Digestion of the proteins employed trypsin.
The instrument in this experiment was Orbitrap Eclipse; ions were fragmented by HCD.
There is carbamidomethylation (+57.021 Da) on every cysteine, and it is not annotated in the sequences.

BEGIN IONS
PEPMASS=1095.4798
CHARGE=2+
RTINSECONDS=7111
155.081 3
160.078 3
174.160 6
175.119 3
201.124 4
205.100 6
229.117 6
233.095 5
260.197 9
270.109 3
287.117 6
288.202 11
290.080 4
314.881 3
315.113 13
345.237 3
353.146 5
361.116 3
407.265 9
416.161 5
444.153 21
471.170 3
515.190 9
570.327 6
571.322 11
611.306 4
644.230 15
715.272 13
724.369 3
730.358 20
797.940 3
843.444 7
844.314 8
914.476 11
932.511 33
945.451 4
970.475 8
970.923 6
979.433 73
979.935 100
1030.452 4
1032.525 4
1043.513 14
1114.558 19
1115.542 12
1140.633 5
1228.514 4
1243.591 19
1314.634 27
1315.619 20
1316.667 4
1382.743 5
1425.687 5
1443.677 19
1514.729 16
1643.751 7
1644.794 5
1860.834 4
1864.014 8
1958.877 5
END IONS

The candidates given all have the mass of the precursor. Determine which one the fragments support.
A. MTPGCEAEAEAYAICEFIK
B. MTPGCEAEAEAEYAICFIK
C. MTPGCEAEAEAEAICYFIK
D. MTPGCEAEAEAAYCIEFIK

C, that is, MTPGCEAEAEAEAICYFIK. A count of matched b and y ions gives 12 for A, 13 for B, 16 for C and 12 for D.

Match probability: 0.99
Fragment assignments: 155.081 (internal PG) | 205.100 (a2+) | 233.095 (b2+) | 260.197 (y2+) | 290.080 (internal CE) | 315.113 (internal PGC) | 361.116 (internal CEA) | 407.265 (y3+) | 416.161 (internal TPGC) | 444.153 (internal PGCE) | 471.170 (internal CYF) | 515.190 (internal PGCEA) | 570.327 (y4+) | 644.230 (internal PGCEAE) | 730.358 (y5+) | 843.444 (y6+) | 914.476 (y7+) | 970.923 (y17-NH3++) | 979.433 (y17++) | 979.935 (y17++ isotope) | 1043.513 (y8+) | 1114.558 (y9+) | 1243.591 (y10+) | 1314.634 (y11+) | 1425.687 (y12-H2O+) | 1443.677 (y12+) | 1514.729 (y13+) | 1643.751 (y14+) | 1860.834 (y16+)